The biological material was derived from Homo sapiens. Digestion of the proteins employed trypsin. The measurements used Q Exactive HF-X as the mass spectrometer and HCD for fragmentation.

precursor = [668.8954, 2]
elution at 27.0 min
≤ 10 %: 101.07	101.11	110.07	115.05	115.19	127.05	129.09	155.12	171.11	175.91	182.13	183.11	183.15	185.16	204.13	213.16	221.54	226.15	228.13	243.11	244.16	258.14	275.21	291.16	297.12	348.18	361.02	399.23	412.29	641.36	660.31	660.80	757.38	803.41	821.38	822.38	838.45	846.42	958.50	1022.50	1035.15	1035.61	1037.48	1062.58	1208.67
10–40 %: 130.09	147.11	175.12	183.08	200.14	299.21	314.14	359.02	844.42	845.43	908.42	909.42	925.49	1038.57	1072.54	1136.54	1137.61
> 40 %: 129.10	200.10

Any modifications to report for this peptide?
Modifications to report: none.

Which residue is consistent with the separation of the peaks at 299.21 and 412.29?
That is a gap of 113.08, so it matches leucine or isoleucine (L/I) (residue mass 113.08).

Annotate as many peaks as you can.
101.11 a1 | 129.10 y1-H2O | 130.09 y1-NH3 | 147.11 y1 | 182.13 b2-H2O | 183.11 b2-NH3 | 200.14 b2 | 275.21 y2 | 299.21 b3 | 412.29 b4 | 838.45 y7 | 925.49 y8 | 1038.57 y9 | 1062.58 b10 | 1208.67 y11

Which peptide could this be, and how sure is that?
KAVISYTEGLKK, 99%